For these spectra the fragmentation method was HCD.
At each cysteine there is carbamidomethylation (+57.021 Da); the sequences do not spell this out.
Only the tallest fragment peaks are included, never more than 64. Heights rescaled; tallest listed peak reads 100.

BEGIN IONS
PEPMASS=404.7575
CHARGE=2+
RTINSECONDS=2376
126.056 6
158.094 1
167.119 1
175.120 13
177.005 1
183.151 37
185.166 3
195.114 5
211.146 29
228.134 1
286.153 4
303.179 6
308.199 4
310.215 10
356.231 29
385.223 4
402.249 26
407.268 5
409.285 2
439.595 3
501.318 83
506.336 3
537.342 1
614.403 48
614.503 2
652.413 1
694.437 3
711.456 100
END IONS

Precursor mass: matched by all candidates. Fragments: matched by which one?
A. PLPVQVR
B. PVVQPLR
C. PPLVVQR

Best fit: C
In terms of matched b and y ions, the counts are 8 for A, 3 for B and 11 for C.

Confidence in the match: very strong, 99%
Peak identities: 158.09 y1-17, 167.12 a2, 175.12 y1, 183.15 int(PL-28), 195.11 b2, 211.15 int(PL), 228.13 int(VQ), 286.15 y2-17, 303.18 y2, 308.20 b3, 310.22 int(PLV), 356.23 y6^2, 385.22 y3-17, 402.25 y3, 407.27 b4, 409.29 int(PLVV), 501.32 y4, 506.34 b5, 537.34 int(PLVVQ), 614.40 y5, 711.46 y6